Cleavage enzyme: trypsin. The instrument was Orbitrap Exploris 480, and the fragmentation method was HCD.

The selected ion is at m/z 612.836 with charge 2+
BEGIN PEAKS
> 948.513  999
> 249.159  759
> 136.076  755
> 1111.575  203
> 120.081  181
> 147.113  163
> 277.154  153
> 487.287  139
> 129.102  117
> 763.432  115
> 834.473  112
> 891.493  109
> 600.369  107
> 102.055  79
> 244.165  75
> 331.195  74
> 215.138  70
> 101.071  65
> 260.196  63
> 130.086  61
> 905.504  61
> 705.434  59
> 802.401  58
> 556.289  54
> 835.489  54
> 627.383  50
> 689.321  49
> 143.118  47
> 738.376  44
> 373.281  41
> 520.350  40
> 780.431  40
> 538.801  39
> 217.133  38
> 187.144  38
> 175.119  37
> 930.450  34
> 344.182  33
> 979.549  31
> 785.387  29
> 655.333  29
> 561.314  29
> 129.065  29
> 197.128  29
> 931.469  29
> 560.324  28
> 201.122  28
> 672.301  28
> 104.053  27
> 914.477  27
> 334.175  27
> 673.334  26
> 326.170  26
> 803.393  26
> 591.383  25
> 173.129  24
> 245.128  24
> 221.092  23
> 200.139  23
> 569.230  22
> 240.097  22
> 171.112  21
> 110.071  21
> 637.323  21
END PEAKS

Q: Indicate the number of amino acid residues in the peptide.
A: It contains 11 residues.

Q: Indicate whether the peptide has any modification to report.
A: The answer is no.

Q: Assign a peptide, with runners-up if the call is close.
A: LYGGENAFLLK
Match probability: 0.99

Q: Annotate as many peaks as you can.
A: 948.513 is y9; 249.159 is a2; 136.076 is imm(Y); 1111.575 is y10; 120.081 is imm(F); 147.113 is y1; 277.154 is b2; 129.102 is y1-H2O; 834.473 is y7; 891.493 is y8; 102.055 is imm(E); 260.196 is y2; 130.086 is y1-NH3; 705.434 is y6; 556.289 is y10++; 373.281 is y3; 520.350 is y4; 334.175 is b3; 591.383 is y5; 221.092 is int YG
Probable co-eluting peptide: LTELSEEQAAYIGVSPK, charge 3, m/z 612.32; its peaks: 215.138 is b2; 244.165 is y2; 331.195 is y3; 344.182 is b3; 487.287 is y5; 600.369 is y6; 763.432 is y7; 905.504 is y9